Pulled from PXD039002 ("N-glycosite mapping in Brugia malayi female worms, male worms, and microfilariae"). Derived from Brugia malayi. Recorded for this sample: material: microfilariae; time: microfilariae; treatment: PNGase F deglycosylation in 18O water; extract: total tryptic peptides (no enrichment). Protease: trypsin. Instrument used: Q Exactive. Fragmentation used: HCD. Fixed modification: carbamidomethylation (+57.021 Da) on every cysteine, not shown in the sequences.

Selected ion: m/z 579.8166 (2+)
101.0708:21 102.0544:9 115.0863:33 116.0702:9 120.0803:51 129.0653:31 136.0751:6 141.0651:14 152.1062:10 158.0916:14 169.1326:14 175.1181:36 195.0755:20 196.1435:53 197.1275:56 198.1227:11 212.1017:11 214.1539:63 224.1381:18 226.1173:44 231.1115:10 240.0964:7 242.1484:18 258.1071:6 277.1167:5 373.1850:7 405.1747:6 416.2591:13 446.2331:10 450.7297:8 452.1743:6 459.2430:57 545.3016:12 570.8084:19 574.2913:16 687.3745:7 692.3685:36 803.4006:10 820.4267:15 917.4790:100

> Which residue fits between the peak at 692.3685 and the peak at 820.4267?
The residue mass of glutamine (Q) is 128.0586, which matches the gap of 128.0582.

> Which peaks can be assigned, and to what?
175.12: y1 | 416.26: y3 | 545.30: y4 | 692.37: y5 | 820.43: y6 | 917.48: y7 | 459.24: y7²⁺ | 242.15: b2 | 158.09: y1-NH3 | 803.40: y6-NH3 | 450.73: y7-NH3²⁺ | 224.14: b2-H2O | 101.07: a1 | 214.15: a2 | 570.81: p-H2O²⁺ | 198.12: int PQ-CO | 226.12: int PQ | 240.10: int EQ-H2O | 258.11: int EQ | 277.12: int FE | 373.19: int PQF | 405.17: int QFE | 102.05: imm E | 120.08: imm F

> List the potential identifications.
QLPQFEQLR
Certainty: confident

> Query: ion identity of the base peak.
m/z 917.4790: y7, the last 7 residues (PQFEQLR), charge 1+.